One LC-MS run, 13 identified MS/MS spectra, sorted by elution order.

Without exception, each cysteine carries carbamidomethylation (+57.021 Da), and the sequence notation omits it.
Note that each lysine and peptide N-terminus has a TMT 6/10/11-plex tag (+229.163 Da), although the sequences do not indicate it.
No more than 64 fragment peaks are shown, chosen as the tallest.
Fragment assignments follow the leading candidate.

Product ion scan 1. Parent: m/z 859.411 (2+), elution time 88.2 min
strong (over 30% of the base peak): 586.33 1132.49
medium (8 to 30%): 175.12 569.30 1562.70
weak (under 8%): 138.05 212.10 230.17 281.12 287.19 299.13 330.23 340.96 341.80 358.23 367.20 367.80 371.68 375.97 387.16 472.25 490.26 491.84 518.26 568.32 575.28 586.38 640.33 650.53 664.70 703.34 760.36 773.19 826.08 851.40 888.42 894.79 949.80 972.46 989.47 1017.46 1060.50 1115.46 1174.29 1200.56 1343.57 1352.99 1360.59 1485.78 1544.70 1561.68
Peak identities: 175.12 is y1+; 212.10 is PN internal; 230.17 is whole tag; 281.12 is PNS-H2O internal; 287.19 is b1+; 299.13 is PNS internal; 330.23 is a2+; 358.23 is b2+; 472.25 is y4-NH3+; 490.26 is a3+; 518.26 is b3+; 568.32 is y5-H2O+; 569.30 is y5-NH3+; 575.28 is b4+; 586.33 is y5+; 703.34 is b5+; 760.36 is b6+; 888.42 is b7+; 989.47 is a8+; 1017.46 is b8+; 1115.46 is b9-NH3+; 1132.49 is b9+; 1200.56 is y11+; 1360.59 is y12+
First choice: GACGQGQEDPNSLR
Confidence: high, 99%
Formula: C65[13C]4H113N22[15N]O26S
Neutral mass: 1716.807 Da

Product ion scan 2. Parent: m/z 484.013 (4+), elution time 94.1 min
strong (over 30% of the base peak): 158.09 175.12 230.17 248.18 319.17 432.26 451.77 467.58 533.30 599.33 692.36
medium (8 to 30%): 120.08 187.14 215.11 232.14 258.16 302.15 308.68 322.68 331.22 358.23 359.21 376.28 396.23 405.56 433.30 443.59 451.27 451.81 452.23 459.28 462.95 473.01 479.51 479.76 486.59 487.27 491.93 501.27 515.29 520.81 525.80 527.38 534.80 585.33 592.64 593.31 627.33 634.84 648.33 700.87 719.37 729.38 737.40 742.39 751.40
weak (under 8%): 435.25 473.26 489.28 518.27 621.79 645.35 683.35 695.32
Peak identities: 158.09 is y1-NH3+; 175.12 is y1+; 215.11 is y2-NH3+; 230.17 is whole tag; 232.14 is y2+; 258.16 is b2++; 302.15 is y3-NH3+; 319.17 is y3+; 322.68 is b3++; 331.22 is a1+; 359.21 is b1+; 405.56 is b8+++; 432.26 is y4+; 467.58 is b10+++; 479.51 is prec-H2O++++; 479.76 is prec-NH3++++; 501.27 is b11+++; 515.29 is y5-H2O+; 533.30 is y5+; 534.80 is b7-NH3++; 599.33 is b8-NH3++; 627.33 is b3-NH3+; 634.84 is b9-NH3++; 645.35 is y12++; 648.33 is y6+; 692.36 is b10-NH3++; 700.87 is b10++; 719.37 is y7+; 742.39 is b11-H2O++; 751.40 is b11++
First choice: EREALRTEADTISGR
Confidence: high, 99%
Formula: C76[13C]4H138N25[15N]O29
Neutral mass: 1932.023 Da

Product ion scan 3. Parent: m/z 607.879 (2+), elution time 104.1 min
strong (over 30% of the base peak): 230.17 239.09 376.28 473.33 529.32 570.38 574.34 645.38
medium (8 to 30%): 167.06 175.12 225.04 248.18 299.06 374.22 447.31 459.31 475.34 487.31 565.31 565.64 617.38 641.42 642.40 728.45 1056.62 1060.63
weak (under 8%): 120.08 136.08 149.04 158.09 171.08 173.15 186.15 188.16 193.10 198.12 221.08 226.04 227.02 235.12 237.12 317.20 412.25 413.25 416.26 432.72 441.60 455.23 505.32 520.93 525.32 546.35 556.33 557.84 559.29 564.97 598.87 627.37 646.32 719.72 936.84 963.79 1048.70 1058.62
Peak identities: 230.17 is whole tag; 317.20 is b1+; 374.22 is b2+; 376.28 is y1+; 459.31 is a3+; 473.33 is y2+; 487.31 is b3+; 546.35 is a4+; 556.33 is b4-H2O+; 570.38 is y3+; 574.34 is b4+; 598.87 is prec-H2O++; 617.38 is a5+; 627.37 is b5-H2O+; 641.42 is y4+; 645.38 is b5+; 728.45 is y5+
First choice: SGLSAPPK
Confidence: high, 99%
Formula: C49[13C]8H97N11[15N]2O15
Neutral mass: 1213.743 Da

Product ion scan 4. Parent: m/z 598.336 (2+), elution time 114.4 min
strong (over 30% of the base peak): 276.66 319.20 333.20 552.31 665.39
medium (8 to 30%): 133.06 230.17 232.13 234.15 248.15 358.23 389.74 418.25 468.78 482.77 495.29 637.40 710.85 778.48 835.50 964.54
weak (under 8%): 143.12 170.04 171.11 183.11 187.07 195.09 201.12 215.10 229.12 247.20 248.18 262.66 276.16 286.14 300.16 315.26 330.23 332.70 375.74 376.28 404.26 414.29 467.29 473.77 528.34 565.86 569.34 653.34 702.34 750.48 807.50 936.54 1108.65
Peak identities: 133.06 is y1+; 143.12 is GL-CO internal; 171.11 is GL internal; 187.07 is GE internal; 195.09 is HG internal; 201.12 is EV-CO internal; 215.10 is y2-NH3+; 229.12 is EV internal; 230.17 is whole tag; 232.13 is y2+; 286.14 is GEV internal; 300.16 is LGE internal; 330.23 is a1+; 333.20 is b4++; 358.23 is b1+; 389.74 is b5++; 418.25 is b6++; 467.29 is a2+; 473.77 is b7-H2O++; 482.77 is b7++; 495.29 is b2+; 552.31 is b3+; 637.40 is a4+; 665.39 is b4+; 750.48 is a5+; 778.48 is b5+; 807.50 is a6+; 835.50 is b6+; 936.54 is a7+; 964.54 is b7+
First choice: QHGLLGEVN
Confidence: high, 99%
Formula: C49[13C]4H87N14[15N]O16
Neutral mass: 1194.657 Da

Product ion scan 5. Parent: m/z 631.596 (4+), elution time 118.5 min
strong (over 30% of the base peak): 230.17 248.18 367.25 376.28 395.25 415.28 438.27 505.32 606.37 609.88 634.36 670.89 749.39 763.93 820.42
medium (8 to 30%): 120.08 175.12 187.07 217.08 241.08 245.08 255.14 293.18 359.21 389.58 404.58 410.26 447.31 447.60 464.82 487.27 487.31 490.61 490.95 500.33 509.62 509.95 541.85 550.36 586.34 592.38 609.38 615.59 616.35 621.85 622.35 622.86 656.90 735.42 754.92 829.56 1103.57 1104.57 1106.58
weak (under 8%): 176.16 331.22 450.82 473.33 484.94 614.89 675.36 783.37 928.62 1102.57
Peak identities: 230.17 is whole tag; 376.28 is y1+; 415.28 is b3++; 464.82 is b4++; 487.31 is y2-H2O+; 500.33 is b5++; 505.32 is y2+; 616.35 is y3-H2O+; 634.36 is y3+; 749.39 is y4+; 820.42 is y5+; 829.56 is b3+; 928.62 is b4+
First choice: KLEVAM[Oxidation]EEEGLADEEK
Confidence: fairly high, 90%
Formula: C100[13C]12H186N21[15N]3O38S
Neutral mass: 2522.355 Da

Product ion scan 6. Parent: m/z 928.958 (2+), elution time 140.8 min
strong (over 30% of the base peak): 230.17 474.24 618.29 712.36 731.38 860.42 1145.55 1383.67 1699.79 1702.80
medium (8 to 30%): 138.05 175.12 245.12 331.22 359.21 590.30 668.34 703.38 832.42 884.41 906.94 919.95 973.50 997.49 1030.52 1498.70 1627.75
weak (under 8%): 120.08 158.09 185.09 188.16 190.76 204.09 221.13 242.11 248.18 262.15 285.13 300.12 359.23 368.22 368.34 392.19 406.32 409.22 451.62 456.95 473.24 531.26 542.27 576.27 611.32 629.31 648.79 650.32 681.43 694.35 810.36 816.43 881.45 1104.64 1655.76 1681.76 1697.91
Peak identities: 120.08 is imm F; 158.09 is y1-NH3+; 175.12 is y1+; 230.17 is whole tag; 245.12 is y2-NH3+; 262.15 is y2+; 331.22 is a1+; 359.21 is b1+; 392.19 is y3-NH3+; 409.22 is y3+; 474.24 is b2+; 531.26 is b3+; 590.30 is a4+; 611.32 is y5+; 618.29 is b4+; 694.35 is y6-H2O+; 703.38 is a5+; 712.36 is y6+; 731.38 is b5+; 810.36 is y7-NH3+; 832.42 is a6+; 860.42 is b6+; 884.41 is y8+; 919.95 is prec-H2O++; 973.50 is b7+; 997.49 is y9+; 1030.52 is b8+; 1145.55 is b9+; 1383.67 is y13+; 1498.70 is y14+
First choice: EDGSLEIGDTTTFSR
Confidence: high, 99%
Formula: C75[13C]4H126N19[15N]O31
Neutral mass: 1855.901 Da

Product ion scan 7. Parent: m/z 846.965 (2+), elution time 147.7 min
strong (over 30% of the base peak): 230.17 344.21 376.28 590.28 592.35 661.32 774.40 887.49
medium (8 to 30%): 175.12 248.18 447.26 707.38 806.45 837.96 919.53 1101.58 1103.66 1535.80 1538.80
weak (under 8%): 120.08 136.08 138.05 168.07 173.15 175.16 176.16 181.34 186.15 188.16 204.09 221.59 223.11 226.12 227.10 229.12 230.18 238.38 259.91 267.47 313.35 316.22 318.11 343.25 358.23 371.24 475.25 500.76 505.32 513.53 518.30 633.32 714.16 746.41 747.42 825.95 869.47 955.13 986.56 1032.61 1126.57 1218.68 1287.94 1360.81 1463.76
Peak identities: 230.17 is whole tag; 316.22 is a1+; 318.11 is MDA internal; 344.21 is b1+; 376.28 is y1+; 447.26 is a2+; 475.25 is b2+; 505.32 is y2+; 590.28 is b3+; 592.35 is y3+; 633.32 is a4+; 661.32 is b4+; 707.38 is y4+; 746.41 is a5+; 774.40 is b5+; 806.45 is y5+; 837.96 is prec-H2O++; 869.47 is b6-H2O+; 887.49 is b6+; 919.53 is y6+; 986.56 is b7+; 1032.61 is y7+; 1101.58 is b8+; 1103.66 is y8+; 1218.68 is y9+
First choice: NMDAIIVDSEK
Confidence: high, 99%
Formula: C67[13C]8H127N15[15N]2O24S
Neutral mass: 1691.915 Da

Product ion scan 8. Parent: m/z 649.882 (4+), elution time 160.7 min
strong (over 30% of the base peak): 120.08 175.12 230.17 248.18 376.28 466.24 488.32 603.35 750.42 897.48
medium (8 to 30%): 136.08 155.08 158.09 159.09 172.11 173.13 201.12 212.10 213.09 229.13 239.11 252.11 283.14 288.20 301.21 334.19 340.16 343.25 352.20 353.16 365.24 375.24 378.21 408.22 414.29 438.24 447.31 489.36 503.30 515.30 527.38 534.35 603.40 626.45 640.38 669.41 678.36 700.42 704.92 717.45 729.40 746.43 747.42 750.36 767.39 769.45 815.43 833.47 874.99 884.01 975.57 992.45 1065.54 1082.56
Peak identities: 230.17 is whole tag; 301.21 is b1+; 376.28 is y1+; 414.29 is b2+; 489.36 is y2+; 527.38 is b3+; 603.40 is y3+; 626.45 is b4+; 669.41 is b10++; 700.42 is y4-NH3+; 704.92 is b11++; 717.45 is y4+; 769.45 is b12++; 833.47 is b13++; 874.99 is b14-H2O++; 884.01 is b14++
First choice: ALIVEPSRELAEQTLNNIK
Confidence: high, 99%
Formula: C109[13C]8H200N28[15N]2O35
Neutral mass: 2595.499 Da

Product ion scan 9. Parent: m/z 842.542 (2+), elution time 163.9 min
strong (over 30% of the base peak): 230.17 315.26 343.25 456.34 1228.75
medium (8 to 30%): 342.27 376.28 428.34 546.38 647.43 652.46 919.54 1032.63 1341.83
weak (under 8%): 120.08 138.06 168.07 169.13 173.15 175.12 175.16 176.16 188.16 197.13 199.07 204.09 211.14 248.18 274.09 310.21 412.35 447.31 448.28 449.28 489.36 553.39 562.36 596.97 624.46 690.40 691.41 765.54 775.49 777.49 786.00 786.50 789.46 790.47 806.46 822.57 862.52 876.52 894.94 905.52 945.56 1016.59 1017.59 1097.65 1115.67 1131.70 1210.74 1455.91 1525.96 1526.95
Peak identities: 169.13 is PV-CO internal; 197.13 is PV internal; 211.14 is LP internal; 230.17 is whole tag; 310.21 is LPV internal; 315.26 is a1+; 343.25 is b1+; 428.34 is a2+; 456.34 is b2+; 489.36 is y2+; 546.38 is y3+; 553.39 is b3+; 624.46 is a4+; 647.43 is y4+; 652.46 is b4+; 765.54 is b5+; 775.49 is y5+; 822.57 is b6+; 862.52 is y6+; 919.54 is y7+; 1032.63 is y8+; 1131.70 is y9+; 1210.74 is y10-H2O+; 1228.75 is y10+; 1341.83 is y11+
First choice: ILPVLGSQTGKI
Confidence: high, 99%
Formula: C72[13C]8H140N16[15N]2O20
Neutral mass: 1683.069 Da

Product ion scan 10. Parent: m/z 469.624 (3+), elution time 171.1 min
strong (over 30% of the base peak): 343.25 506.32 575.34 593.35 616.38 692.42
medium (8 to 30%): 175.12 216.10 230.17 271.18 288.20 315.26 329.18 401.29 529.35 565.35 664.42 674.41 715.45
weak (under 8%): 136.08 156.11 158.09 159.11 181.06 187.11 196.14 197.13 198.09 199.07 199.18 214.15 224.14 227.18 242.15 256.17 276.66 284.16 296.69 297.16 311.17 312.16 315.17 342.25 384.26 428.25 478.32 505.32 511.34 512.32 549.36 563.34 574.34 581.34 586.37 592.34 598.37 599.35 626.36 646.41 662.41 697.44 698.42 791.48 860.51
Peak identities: 136.08 is imm Y; 158.09 is y1-NH3+; 159.11 is SV-CO internal; 175.12 is y1+; 187.11 is SV internal; 198.09 is SQ-H2O internal; 199.18 is LI-CO internal; 214.15 is QL-CO internal; 216.10 is SQ internal; 227.18 is LI internal; 230.17 is whole tag; 242.15 is QL internal; 271.18 is y2-NH3+; 288.20 is y2+; 297.16 is VSQ-H2O internal; 311.17 is SQL-H2O internal; 315.17 is VSQ internal; 315.26 is a1+; 329.18 is SQL internal; 343.25 is b1+; 384.26 is y3-NH3+; 401.29 is y3+; 428.25 is VSQL internal; 478.32 is a2+; 506.32 is b2+; 511.34 is y4-H2O+; 512.32 is y4-NH3+; 529.35 is y4+; 565.35 is a3+; 575.34 is b3-H2O+; 593.35 is b3+; 598.37 is y5-H2O+; 599.35 is y5-NH3+; 616.38 is y5+; 664.42 is a4+; 674.41 is b4-H2O+; 692.42 is b4+; 697.44 is y6-H2O+; 698.42 is y6-NH3+; 715.45 is y6+; 791.48 is b5+; 860.51 is b6-H2O+
First choice: LYSVVSQLIR
Confidence: high, 99%
Formula: C62[13C]4H112N15[15N]O17
Neutral mass: 1405.850 Da

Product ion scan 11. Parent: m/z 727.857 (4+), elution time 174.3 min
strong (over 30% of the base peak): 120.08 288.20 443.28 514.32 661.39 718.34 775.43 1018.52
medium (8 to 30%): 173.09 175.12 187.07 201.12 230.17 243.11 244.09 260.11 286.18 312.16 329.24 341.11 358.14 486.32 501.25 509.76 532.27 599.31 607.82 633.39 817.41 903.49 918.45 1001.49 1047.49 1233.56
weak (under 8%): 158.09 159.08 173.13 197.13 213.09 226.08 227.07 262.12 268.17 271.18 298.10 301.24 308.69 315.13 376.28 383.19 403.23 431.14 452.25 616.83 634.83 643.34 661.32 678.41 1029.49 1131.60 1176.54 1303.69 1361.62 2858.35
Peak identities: 120.08 is imm F; 158.09 is y1-NH3+; 159.08 is GE-CO internal; 173.09 is TA internal; 173.13 is TV-CO internal; 175.12 is y1+; 187.07 is GE internal; 201.12 is TV internal; 230.17 is whole tag; 243.11 is NQ internal; 244.09 is QD internal; 260.11 is MQ internal; 262.12 is FN internal; 268.17 is ITA-H2O internal; 271.18 is y2-NH3+; 286.18 is ITA internal; 288.20 is y2+; 301.24 is a1+; 315.13 is QGE internal; 329.24 is b1+; 358.14 is NQD internal; 403.23 is y3+; 431.14 is GEED internal; 443.28 is b2+; 486.32 is a3+; 514.32 is b3+; 532.27 is y4+; 633.39 is a4+; 661.32 is y5+; 661.39 is b4+; 718.34 is y6+; 775.43 is b5+; 817.41 is y7+; 903.49 is b6+; 918.45 is y8+; 1001.49 is b7-NH3+; 1018.52 is b7+; 1029.49 is y9-H2O+; 1047.49 is y9+; 1131.60 is b8+; 1176.54 is y10+; 1233.56 is y11+; 1303.69 is b10+; 1361.62 is y12+
First choice: VNAFNQDITALMQGEETVGEEDIR
Confidence: high, 99%
Formula: C120[13C]4H199N32[15N]O45S
Neutral mass: 2907.399 Da

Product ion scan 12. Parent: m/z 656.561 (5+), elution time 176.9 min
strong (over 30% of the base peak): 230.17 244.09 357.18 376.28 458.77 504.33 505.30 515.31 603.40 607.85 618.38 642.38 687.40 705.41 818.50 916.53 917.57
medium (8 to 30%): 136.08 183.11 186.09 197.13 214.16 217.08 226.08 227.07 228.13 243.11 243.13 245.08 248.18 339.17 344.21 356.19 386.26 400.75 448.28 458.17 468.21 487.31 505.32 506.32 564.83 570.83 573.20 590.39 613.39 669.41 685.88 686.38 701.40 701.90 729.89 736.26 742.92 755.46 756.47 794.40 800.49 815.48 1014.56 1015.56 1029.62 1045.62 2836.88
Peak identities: 230.17 is whole tag; 339.17 is LNE-H2O internal; 356.19 is QLN internal; 357.18 is LNE internal; 376.28 is y1+; 448.28 is b2+; 487.31 is y2-NH3+; 504.33 is y2+; 505.30 is b3+; 590.39 is a4+; 603.40 is y3+; 618.38 is b4+; 687.40 is b5-H2O+; 705.41 is b5+; 800.49 is b6-H2O+; 815.48 is y5-CH4SO+; 818.50 is b6+; 916.53 is y6-CH4SO+; 917.57 is b7+; 1029.62 is y7-CH4SO+; 1045.62 is b8+
First choice: FAGLSLVQLNELLEDEGQLTEM[Oxidation]VQK
Confidence: fairly high, 90%
Formula: C139[13C]8H242N32[15N]2O47S
Neutral mass: 3277.769 Da

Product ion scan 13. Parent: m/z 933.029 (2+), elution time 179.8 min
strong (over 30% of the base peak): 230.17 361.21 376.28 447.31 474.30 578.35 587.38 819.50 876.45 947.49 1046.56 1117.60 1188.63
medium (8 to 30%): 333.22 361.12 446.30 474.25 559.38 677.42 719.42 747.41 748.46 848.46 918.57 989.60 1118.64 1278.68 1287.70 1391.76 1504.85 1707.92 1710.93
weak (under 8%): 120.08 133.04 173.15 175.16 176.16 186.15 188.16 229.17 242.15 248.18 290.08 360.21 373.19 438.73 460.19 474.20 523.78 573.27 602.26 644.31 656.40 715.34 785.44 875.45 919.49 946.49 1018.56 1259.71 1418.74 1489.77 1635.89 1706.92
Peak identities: 133.04 is imm C(cam); 230.17 is whole tag; 242.15 is AVA internal; 290.08 is CE internal; 333.22 is a1+; 361.12 is CEA internal; 361.21 is b1+; 373.19 is AAVM internal; 376.28 is y1+; 446.30 is a2+; 447.31 is y2+; 460.19 is CEAV internal; 474.20 is LCEA internal; 474.30 is b2+; 559.38 is a3+; 578.35 is y3+; 587.38 is b3+; 677.42 is y4+; 719.42 is a4+; 747.41 is b4+; 748.46 is y5+; 819.50 is y6+; 848.46 is a5+; 876.45 is b5+; 918.57 is y7+; 919.49 is a6+; 947.49 is b6+; 989.60 is y8+; 1018.56 is a7+; 1046.56 is b7+; 1117.60 is b8+; 1118.64 is y9+; 1188.63 is b9+; 1259.71 is a10+; 1278.68 is y10+; 1287.70 is b10+; 1391.76 is y11+; 1418.74 is b11+; 1489.77 is b12+; 1504.85 is y12+
First choice: MLLCEAVAAVMAK
Confidence: high, 99%
Formula: C76[13C]8H147N17[15N]2O21S3
Neutral mass: 1864.043 Da

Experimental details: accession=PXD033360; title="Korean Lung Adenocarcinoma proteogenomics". Sampled organism(s): Homo sapiens. Conditions of this sample: material: lung tissue; clinical group: never-smoker lung adenocarcinoma without EGFR or ALK alteration; extract: tryptic peptides, high-pH reversed-phase fraction, global proteome; fraction: 8. enzyme=trypsin. These are HCD spectra acquired on Q Exactive.